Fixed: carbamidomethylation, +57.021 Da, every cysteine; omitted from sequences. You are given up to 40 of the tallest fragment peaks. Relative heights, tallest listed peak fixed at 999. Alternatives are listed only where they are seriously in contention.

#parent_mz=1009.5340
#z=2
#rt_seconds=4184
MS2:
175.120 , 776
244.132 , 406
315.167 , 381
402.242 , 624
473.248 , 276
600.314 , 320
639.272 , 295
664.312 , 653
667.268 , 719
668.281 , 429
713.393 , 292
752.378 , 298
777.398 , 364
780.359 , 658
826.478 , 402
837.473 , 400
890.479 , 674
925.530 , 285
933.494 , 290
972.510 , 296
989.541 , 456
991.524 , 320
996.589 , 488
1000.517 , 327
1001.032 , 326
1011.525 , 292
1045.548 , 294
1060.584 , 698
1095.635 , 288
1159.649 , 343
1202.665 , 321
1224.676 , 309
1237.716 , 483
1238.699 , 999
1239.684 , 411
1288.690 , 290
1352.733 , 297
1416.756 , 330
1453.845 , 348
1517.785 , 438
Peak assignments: 175.120 y(1) +R, 664.312 y(6), 777.398 y(7) +L, 890.479 y(8) +L, 989.541 y(9) +V, 1060.584 y(10) +A, 1159.649 y(11) +V, 1288.690 y(12) +E, 1416.756 y(13) +Q, 1517.785 y(14) +T, 244.132 b(3) +SGV, 315.167 b(4) +A, 600.314 y(6)-CH4SO, 713.393 y(7)-CH4SO, 826.478 y(8)-CH4SO, 972.510 y(9)-NH3, 996.589 y(10)-CH4SO, 1000.517 parent-H2O^2
Possible sequences:
1. SGVAWTQEVAVLLGDM[Oxidation]AVR - near certain
Monoisotopic mass: 2017.0303 Da; Precursor error: +11.5 ppm; Bonds covered: 12 of 18; Species: Homo sapiens; Neutral mass: 2017.053 Da

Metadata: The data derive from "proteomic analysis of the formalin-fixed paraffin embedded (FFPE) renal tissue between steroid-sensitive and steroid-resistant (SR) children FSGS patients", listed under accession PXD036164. Species sampled: Homo sapiens. Sample details: material: kidney biopsy, formalin-fixed paraffin-embedded; clinical group: focal segmental glomerulosclerosis (children). Cleaved with trypsin. Fragmentation: HCD; instrument: Q Exactive HF.